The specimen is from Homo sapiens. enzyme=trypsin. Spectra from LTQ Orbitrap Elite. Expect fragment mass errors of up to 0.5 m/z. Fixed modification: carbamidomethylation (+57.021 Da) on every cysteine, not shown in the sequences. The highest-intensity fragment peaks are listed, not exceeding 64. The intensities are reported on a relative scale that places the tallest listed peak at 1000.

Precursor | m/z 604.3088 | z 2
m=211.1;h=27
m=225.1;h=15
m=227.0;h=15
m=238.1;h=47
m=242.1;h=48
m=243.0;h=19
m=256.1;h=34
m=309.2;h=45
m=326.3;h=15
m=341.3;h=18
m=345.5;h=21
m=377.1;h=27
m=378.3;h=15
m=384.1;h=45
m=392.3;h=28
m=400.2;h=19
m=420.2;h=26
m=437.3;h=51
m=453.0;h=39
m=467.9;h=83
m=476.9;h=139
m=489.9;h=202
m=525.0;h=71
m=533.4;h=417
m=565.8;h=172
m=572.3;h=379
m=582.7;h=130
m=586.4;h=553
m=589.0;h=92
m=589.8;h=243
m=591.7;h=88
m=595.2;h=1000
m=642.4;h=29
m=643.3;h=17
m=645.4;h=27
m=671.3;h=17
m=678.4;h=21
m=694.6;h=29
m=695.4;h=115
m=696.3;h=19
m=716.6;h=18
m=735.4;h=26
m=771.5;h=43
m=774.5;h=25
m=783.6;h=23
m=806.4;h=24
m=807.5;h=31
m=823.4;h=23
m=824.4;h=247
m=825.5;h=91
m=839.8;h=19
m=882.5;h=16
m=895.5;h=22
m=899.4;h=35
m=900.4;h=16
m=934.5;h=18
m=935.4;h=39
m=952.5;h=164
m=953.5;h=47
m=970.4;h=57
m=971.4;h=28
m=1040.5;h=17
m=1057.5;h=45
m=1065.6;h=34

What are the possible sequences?
AALQEEEQASK(+4) - confident, 99%

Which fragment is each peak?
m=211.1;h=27 unknown
m=225.1;h=15 unknown
m=227.0;h=15 unknown
m=238.1;h=47 unknown
m=242.1;h=48 unknown
m=243.0;h=19 unknown
m=256.1;h=34 b3
m=309.2;h=45 y3
m=326.3;h=15 unknown
m=341.3;h=18 unknown
m=345.5;h=21 unknown
m=377.1;h=27 unknown
m=378.3;h=15 unknown
m=384.1;h=45 b4
m=392.3;h=28 unknown
m=400.2;h=19 unknown
m=420.2;h=26 y4-NH3
m=437.3;h=51 y4
m=453.0;h=39 unknown
m=467.9;h=83 y8-H2O++
m=476.9;h=139 y8++
m=489.9;h=202 unknown
m=525.0;h=71 unknown
m=533.4;h=417 y9++
m=565.8;h=172 unknown
m=572.3;h=379 unknown
m=582.7;h=130 unknown
m=586.4;h=553 unknown
m=589.0;h=92 unknown
m=589.8;h=243 unknown
m=591.7;h=88 unknown
m=595.2;h=1000 parent-H2O++
m=642.4;h=29 b6
m=643.3;h=17 unknown
m=645.4;h=27 unknown
m=671.3;h=17 unknown
m=678.4;h=21 unknown
m=694.6;h=29 unknown
m=695.4;h=115 y6
m=696.3;h=19 y6 isotope
m=716.6;h=18 unknown
m=735.4;h=26 unknown
m=771.5;h=43 b7
m=774.5;h=25 unknown
m=783.6;h=23 unknown
m=806.4;h=24 y7-H2O
m=807.5;h=31 unknown
m=823.4;h=23 unknown
m=824.4;h=247 y7
m=825.5;h=91 y7 isotope
m=839.8;h=19 unknown
m=882.5;h=16 unknown
m=895.5;h=22 unknown
m=899.4;h=35 b8
m=900.4;h=16 b8 isotope
m=934.5;h=18 unknown
m=935.4;h=39 y8-NH3
m=952.5;h=164 y8
m=953.5;h=47 unknown
m=970.4;h=57 b9
m=971.4;h=28 b9 isotope
m=1040.5;h=17 b10-NH3
m=1057.5;h=45 b10
m=1065.6;h=34 y9

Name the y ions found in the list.
y3, y4, y6, y7, y8 and y9.

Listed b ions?
b3, b4, b6, b7, b8, b9 and b10.